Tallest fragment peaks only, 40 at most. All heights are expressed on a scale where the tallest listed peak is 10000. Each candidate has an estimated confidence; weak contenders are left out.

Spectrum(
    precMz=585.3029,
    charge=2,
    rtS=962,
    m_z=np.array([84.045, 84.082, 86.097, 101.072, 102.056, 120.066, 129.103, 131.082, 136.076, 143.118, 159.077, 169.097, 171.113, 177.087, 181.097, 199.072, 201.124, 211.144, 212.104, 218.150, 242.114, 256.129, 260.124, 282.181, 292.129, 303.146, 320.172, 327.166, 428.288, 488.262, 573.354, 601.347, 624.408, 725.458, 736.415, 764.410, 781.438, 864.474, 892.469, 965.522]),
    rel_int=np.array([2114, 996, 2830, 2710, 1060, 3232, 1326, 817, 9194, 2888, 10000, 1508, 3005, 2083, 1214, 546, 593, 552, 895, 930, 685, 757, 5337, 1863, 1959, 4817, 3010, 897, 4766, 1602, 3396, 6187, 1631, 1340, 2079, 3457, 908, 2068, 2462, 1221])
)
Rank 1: YRPAIYQTGT
Confidence: secure
Monoisotopic mass: 1168.5877 Da
Cleavages seen: 7 of 9
Source protein: HicB-like antitoxin of toxin-antitoxin system domain-containing protein (NITMOv2_3925, A0A0K2GH75)
Position in protein: 64-73
Organism: Nitrospira moscoviensis
Matched peaks: 159.077: y2-H2O, 136.076: Y immonium, 601.347: b5, 260.124: y3-H2O, 303.146: b2-NH3, 764.410: b6, 573.354: a5, 120.066: y1, 320.172: b2, 86.097: L/I immonium, 101.072: Q immonium, 892.469: b7, 84.045: Q-NH3 immonium, 177.087: y2, 736.415: a6, 864.474: a7, 292.129: internal YQ, 282.181: internal PAI, 488.262: b4, 169.097: internal PA, 102.056: y1-H2O

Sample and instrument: The sample is from Nitrospira moscoviensis. Conditions of this sample: strain: M-1; genome: NZ_CP011801.1; material: cells; medium: NOB mineral salts medium with nitrite; setting: membrane bioreactor, steady state; extract: membrane protein fraction (DDM solubilised). Cleaved with trypsin. Acquired on Q Exactive.